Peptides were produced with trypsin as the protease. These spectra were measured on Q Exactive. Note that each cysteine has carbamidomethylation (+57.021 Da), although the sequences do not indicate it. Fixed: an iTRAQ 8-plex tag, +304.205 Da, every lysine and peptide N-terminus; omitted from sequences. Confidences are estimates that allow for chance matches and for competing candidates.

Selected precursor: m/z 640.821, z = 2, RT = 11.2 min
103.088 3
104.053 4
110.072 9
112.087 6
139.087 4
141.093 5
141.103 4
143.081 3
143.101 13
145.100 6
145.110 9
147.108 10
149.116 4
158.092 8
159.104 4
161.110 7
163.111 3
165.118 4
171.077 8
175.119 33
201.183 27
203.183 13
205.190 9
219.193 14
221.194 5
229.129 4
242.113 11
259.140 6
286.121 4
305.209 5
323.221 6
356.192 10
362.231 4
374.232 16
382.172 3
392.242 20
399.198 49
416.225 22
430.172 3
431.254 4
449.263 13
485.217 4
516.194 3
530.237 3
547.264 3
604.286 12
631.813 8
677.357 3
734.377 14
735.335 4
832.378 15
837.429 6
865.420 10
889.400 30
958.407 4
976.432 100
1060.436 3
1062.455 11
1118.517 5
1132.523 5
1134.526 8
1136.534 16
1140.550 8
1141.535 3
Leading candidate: SGPMGMP[Oxidation]GAR [99%]
Modified residues: oxidation on P7
Elemental formula: C45[13C]7H89N16[15N]O16S2
Calculated mass: 1279.6320 Da
Intensity explained: 42%
Cleavages seen: 6 of 9
Protein match: Collagen type I alpha 2 (COLlA2, E2IPR2)
Order not shown by the fragments: P3-M4, P7-A9
Assigned peaks: [(399.198, "y4-NH3"), (175.119, "y1"), (889.400, "y9"), (416.225, "y4"), (392.242, "b1"), (832.378, "y8"), (734.377, "b5"), (449.263, "b2"), (604.286, "y6"), (242.113, "P[Oxidation]GA internal"), (865.420, "b6"), (631.813, "precursor-H2O²⁺"), (158.092, "y1-NH3"), (837.429, "a6"), (112.087, "imm. R-NH3"), (104.053, "imm. M"), (431.254, "b2-H2O"), (286.121, "GPM internal"), (229.129, "y2-NH3"), (677.357, "b4"), (530.237, "y5-NH3"), (547.264, "y5")]